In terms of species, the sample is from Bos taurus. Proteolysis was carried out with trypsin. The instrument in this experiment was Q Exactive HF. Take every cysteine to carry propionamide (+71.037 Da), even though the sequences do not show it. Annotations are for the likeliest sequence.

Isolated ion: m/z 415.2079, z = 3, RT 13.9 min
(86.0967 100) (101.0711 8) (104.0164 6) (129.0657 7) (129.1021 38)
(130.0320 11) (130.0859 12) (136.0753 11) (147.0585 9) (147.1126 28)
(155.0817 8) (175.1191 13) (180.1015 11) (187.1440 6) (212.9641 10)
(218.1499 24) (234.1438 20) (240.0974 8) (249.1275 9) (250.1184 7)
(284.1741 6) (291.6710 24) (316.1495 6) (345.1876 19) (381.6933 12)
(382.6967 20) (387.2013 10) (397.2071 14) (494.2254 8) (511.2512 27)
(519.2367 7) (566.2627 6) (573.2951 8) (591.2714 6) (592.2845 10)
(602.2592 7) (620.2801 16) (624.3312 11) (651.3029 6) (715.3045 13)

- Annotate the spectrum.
  147.11 y1 | 234.14 y2 | 397.21 y3 | 511.25 y4 | 624.33 y5 | 345.19 b3 | 519.24 b4 | 620.28 b5 | 129.10 y1-H2O | 130.09 y1-NH3 | 494.23 y4-NH3 | 592.28 a5 | 86.10 imm. L/I | 136.08 imm. Y

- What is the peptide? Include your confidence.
  RSTCTINYSK
Match confidence: 0.99